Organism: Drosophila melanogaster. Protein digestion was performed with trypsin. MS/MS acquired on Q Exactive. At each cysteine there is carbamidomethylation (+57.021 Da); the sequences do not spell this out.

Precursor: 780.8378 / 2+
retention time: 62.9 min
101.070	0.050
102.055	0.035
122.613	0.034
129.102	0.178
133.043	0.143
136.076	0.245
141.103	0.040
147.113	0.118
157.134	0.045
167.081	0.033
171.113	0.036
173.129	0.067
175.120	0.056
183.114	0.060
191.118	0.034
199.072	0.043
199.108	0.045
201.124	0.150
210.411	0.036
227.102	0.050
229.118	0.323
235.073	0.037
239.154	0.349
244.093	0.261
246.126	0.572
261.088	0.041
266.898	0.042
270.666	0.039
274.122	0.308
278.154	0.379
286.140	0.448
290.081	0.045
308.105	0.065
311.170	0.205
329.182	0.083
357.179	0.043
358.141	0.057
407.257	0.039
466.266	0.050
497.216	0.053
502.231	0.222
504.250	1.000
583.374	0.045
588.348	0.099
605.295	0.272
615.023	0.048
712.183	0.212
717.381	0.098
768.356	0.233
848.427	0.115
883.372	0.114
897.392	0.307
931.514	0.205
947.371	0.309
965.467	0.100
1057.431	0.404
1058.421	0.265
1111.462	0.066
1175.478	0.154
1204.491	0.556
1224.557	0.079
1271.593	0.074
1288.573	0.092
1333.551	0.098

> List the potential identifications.
  LDGAFCEYTPEMK | confident

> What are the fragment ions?
  102.055 imm(E)
  129.102 y1-H2O
  133.043 imm(C(cam))
  136.076 imm(Y)
  147.113 y1
  171.113 TP-CO internal
  199.108 TP internal
  201.124 a2
  227.102 PE internal
  229.118 b2
  244.093 DGA internal
  261.088 EM internal
  278.154 y2
  286.140 b3
  290.081 CE internal
  308.105 FC internal
  329.182 a4
  357.179 b4
  358.141 PEM internal
  504.250 b5
  605.295 y5
  768.356 y6
  897.392 y7
  1057.431 b9
  1204.491 y9

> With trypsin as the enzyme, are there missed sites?
There are none.

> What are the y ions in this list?
y1, y2, y5, y6, y7 and y9.

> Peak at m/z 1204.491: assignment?
m/z 1204.491 represents y9, namely the last 9 residues (FCEYTPEMK), charge 1+.